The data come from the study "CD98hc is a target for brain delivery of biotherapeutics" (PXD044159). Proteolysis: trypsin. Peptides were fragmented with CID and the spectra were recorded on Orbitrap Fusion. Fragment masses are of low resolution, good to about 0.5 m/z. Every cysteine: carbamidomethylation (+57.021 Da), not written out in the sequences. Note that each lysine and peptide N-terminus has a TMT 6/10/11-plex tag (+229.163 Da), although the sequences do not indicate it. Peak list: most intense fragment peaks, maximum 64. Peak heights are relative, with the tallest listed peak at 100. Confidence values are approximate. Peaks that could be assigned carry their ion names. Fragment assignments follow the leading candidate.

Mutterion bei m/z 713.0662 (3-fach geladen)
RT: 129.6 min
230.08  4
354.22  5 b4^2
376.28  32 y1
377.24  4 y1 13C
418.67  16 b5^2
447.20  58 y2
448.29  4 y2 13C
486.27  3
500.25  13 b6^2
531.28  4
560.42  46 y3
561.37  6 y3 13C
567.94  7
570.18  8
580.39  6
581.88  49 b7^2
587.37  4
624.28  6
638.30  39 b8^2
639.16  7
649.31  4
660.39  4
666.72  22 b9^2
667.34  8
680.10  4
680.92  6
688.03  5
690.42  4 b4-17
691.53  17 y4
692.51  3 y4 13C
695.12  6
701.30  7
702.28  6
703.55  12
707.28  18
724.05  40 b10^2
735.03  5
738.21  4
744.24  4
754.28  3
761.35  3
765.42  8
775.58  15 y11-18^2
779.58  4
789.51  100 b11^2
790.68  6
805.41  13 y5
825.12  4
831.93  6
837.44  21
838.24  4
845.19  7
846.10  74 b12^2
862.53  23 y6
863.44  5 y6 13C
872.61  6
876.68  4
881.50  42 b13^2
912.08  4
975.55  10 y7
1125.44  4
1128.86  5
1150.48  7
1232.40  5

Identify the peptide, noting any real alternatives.
INIHEYYLGNMLAK - 99%